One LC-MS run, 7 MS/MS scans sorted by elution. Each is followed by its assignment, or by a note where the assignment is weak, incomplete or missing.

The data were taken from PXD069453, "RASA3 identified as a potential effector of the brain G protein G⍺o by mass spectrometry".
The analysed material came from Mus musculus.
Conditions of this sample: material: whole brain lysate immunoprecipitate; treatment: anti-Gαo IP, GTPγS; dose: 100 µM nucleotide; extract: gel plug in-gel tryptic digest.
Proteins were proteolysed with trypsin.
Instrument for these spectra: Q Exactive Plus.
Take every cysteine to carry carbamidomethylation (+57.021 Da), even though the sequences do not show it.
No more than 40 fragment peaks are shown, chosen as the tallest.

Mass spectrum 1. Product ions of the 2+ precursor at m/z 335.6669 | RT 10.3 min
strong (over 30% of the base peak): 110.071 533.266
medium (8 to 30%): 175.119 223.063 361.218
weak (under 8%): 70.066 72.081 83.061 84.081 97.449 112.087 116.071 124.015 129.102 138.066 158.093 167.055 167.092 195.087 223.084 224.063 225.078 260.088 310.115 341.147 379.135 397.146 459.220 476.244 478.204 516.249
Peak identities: no ion series assigned
Top hit: no confident match

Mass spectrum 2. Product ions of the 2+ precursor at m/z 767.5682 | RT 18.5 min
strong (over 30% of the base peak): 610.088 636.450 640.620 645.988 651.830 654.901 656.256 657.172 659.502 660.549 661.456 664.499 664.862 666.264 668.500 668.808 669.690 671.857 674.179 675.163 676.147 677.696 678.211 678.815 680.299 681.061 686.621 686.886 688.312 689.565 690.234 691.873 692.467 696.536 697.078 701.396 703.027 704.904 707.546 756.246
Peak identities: no ion series assigned
Top hit: unknown

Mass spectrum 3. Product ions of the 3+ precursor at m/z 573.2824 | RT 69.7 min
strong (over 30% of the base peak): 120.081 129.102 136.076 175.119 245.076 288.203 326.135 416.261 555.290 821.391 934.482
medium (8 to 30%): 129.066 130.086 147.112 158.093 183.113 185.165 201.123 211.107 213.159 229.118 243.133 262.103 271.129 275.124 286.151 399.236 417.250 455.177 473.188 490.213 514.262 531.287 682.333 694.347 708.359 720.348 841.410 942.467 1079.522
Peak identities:
175.119,y1 +R
682.333,y5
286.151,b2 +RE
399.236,b3 +L
158.093,y1-NH3
136.076,immonium Y
Top hit: RELPPDQAEYCIAR - fair

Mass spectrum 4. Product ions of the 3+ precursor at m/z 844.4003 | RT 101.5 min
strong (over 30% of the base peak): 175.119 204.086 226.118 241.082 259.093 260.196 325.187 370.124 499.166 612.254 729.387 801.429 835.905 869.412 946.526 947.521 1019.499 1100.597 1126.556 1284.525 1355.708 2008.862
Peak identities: no ion series assigned
Top hit: unidentified

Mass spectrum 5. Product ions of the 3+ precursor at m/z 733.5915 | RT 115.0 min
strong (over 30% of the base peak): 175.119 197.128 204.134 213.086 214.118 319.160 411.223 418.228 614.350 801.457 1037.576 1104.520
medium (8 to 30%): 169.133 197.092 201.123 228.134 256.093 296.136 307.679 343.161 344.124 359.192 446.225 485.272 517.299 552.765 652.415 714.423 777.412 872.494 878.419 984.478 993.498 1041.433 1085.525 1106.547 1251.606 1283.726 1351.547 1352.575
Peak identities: no ion series assigned
Top hit: unknown

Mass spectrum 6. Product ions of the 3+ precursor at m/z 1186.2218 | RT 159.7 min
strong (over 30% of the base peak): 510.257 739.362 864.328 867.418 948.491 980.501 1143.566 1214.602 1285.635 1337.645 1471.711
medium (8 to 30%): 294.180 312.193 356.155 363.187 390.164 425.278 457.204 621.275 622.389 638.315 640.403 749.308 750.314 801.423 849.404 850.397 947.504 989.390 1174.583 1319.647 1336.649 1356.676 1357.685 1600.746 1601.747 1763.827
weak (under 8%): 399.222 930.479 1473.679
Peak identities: no ion series assigned
Top hit: no confident match
Seems to contain ions of: KSPLTICFPEYPGSNTYEDAAAYIQTQFESK/3 at m/z 1185.89, with y3 363.187, y4 510.257, y5 638.315, b6 640.403, y6 739.362, y7 867.418, b8 947.504, y8 980.501, y9 1143.566, y10 1214.602, y11 1285.635, y12 1356.676, y13 1471.711, y14 1600.746

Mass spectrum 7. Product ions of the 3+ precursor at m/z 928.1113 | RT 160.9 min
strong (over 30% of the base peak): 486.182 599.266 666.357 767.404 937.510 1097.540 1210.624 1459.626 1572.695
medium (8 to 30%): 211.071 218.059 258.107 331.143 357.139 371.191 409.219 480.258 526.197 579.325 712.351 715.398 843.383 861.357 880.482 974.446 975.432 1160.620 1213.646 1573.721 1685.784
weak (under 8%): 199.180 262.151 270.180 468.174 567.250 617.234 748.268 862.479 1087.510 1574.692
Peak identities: no ion series assigned
Top hit: no peptide assigned